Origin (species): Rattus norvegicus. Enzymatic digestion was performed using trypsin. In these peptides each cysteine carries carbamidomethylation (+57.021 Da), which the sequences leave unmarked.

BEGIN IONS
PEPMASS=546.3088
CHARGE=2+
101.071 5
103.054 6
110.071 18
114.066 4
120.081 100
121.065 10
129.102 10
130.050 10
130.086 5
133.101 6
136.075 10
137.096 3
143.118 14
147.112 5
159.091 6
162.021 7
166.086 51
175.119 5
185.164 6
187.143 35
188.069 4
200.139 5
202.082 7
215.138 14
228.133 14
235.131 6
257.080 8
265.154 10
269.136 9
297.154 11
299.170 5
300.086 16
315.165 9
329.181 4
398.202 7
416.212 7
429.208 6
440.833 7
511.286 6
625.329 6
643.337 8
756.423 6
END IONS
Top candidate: TLNSINIAVF
How sure: almost certain, 99%
PTMs: none
Chemical formula: C50H82N12O15
Mass error: +0.7 ppm
Intensity explained: 64%
Bond coverage: 7 of 9
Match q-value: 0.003
Precursor neutral mass: 1090.603 Da
Fragment assignments:
- 120.081: F immonium
- 166.086: y1
- 187.143: a2
- 215.138: b2
- 228.133: int. LN
- 297.154: int. LNS-H2O
- 265.154: y2
- 315.165: int. LNS
- 643.337: b6
- 416.212: b4
- 202.082: int. NS
- 398.202: b4-H2O
- 511.286: b5-H2O
- 429.208: int. NSIN
- 625.329: b6-H2O
- 756.423: b7
- 299.170: int. NIA
- 200.139: int. LN-CO
- 329.181: b3